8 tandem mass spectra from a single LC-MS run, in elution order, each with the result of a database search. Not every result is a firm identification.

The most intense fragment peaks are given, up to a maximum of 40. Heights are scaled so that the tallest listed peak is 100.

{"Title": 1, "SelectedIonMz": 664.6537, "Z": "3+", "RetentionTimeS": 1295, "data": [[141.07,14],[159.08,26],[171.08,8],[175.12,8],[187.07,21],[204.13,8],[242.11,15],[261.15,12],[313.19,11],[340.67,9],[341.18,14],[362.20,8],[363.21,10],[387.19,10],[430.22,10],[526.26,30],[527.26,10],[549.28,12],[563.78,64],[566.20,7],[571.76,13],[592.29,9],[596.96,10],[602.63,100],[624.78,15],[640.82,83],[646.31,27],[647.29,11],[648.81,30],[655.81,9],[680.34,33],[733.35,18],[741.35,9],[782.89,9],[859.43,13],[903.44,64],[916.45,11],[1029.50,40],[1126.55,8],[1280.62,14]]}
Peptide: GEP(+15.99)GAVGQPGPP(+15.99)GPSGEEGKR (more likely than not)
Assigned peaks: 602.63 y19^3, 640.82 y13^2, 563.78 y11^2, 903.44 y19^2, 1029.50 y10, 526.26 internal P(+15.99)GAVGQ, 159.08 a2, 187.07 b2, 733.35 y15^2, 242.11 internal P(+15.99)GA, 341.18 internal P(+15.99)GAV, 1280.62 y13, 859.43 y8, 916.45 y9, 430.22 y8^2, 782.89 y16^2, 592.29 y12^2, 1126.55 y11, 171.08 internal P(+15.99)G, 175.12 y1

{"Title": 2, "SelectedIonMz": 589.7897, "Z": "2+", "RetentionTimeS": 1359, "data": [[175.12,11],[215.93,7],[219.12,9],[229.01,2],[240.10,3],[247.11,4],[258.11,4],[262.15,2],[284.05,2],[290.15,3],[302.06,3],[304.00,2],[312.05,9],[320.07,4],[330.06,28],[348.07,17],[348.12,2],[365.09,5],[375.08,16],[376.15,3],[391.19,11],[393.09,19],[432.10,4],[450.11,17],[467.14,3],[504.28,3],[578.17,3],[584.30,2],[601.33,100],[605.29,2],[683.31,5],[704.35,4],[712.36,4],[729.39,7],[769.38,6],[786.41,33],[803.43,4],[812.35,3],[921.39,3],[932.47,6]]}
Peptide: M(+15.99)VEVVQN(+0.98)QSK (less likely); M(+15.99)VEVVQ(+0.98)NQSK (less likely); M(+15.99)VEVVQNQ(+0.98)SK (less likely)
Assigned peaks for the leading candidate: 219.12 a2, 932.47 y8, 247.11 b2, 803.43 y7, 704.35 y6, 376.15 b3, 605.29 y5

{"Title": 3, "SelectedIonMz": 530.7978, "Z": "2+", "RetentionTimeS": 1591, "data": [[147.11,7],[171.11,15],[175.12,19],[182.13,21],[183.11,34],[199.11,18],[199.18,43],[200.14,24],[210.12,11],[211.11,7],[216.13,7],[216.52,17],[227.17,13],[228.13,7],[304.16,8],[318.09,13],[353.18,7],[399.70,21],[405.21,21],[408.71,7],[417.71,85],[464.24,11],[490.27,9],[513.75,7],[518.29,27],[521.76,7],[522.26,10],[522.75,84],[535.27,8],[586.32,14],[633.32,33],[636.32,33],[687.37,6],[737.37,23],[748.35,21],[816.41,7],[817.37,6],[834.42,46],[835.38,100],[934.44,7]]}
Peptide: IIPTTASKTE (almost certain)
Mods: none; Share of listed intensity explained: 33%; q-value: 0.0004
Assigned peaks: 417.71 y8^2, 834.42 y8, 199.18 a2, 636.32 y6, 737.37 y7, 586.32 internal PTTASK, 227.17 b2, 464.24 y4, 535.27 y5, 816.41 y8-H2O, 408.71 y8-H2O^2

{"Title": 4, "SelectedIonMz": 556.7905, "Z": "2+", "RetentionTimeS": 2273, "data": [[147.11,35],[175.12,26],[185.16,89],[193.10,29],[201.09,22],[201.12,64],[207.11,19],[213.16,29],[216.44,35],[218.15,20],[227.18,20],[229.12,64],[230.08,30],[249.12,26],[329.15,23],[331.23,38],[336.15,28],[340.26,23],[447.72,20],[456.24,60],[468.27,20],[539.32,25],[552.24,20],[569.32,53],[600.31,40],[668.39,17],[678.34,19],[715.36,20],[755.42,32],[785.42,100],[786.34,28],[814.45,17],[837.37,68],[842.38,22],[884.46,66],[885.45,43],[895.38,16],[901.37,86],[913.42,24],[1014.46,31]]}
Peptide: VEESVTGVHR (almost certain)
Mods: none; Share of listed intensity explained: 24%; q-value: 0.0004
Assigned peaks: 884.46 y8, 229.12 b2, 201.12 a2, 569.32 y5, 755.42 y7, 175.12 y1, 468.27 y4, 668.39 y6

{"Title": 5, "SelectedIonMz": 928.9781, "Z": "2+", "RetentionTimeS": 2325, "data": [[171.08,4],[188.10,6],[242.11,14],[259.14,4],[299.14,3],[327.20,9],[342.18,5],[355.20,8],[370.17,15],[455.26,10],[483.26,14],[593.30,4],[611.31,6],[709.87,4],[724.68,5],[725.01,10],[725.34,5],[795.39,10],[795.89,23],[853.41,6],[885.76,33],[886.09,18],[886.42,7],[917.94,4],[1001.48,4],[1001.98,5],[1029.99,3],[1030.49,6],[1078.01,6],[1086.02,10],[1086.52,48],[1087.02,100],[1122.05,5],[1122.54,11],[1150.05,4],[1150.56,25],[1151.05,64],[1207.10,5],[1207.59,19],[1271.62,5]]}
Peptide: AAAAGPRPEAPSPQ(+0.98)WPPR (less likely); AAAAGPRPEAPSPQWPPR picked at isotope +1 (less likely)
Assigned peaks for the leading candidate: 342.18 b5, 709.87 y12^2

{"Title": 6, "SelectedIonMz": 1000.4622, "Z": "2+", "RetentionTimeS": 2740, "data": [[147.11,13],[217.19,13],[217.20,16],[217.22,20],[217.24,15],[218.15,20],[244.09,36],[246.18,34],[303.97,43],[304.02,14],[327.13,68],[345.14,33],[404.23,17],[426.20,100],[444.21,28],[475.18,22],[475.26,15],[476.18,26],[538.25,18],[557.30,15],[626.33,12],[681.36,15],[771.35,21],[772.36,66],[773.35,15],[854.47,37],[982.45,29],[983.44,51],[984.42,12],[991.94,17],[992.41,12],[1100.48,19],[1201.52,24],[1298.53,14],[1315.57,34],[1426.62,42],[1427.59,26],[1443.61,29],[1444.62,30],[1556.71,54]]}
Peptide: DQTVIQNTDGNNNE(-18.01)AWAK (about even); DQTVIQNTD(-18.01)GNNNEAWAK (about even)
Source protein: Serotransferrin (TF, Q29443)
Assigned peaks for the leading candidate: 426.20 b4-H2O, 327.13 b3-H2O, 1556.71 y14, 1426.62 y13-NH3, 244.09 b2, 1315.57 y12, 345.14 b3, 1443.61 y13, 444.21 b4, 1201.52 y11, 218.15 y2, 1100.48 y10, 404.23 y3, 991.94 parent-NH3^2, 557.30 b5, 475.26 y4, 1298.53 y12-NH3, 147.11 y1

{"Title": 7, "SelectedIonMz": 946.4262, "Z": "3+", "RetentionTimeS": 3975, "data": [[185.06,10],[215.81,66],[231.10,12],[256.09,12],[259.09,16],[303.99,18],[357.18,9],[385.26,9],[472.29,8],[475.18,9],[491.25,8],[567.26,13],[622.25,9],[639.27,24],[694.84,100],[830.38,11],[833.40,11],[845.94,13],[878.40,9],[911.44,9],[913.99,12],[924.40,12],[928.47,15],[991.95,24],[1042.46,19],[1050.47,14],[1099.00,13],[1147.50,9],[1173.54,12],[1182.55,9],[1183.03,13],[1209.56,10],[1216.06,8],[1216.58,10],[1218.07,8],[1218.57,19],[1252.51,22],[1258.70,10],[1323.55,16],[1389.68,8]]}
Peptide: no confident match

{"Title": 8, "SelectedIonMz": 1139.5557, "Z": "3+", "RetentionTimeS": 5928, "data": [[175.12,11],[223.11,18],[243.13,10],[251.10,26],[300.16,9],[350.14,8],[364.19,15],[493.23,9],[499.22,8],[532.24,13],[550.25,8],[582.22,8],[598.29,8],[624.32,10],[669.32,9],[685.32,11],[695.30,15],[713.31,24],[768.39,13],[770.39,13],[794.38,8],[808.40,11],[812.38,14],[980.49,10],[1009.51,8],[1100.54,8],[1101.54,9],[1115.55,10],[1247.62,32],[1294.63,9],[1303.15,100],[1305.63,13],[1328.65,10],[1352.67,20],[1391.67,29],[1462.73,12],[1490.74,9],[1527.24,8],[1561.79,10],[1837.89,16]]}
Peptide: unassigned

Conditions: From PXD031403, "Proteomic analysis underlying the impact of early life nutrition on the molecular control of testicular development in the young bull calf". Species sampled: Bos taurus. Recorded for this sample: material: testes parenchyma. Proteolysis: trypsin. Instrument = Q Exactive; fragmentation = HCD.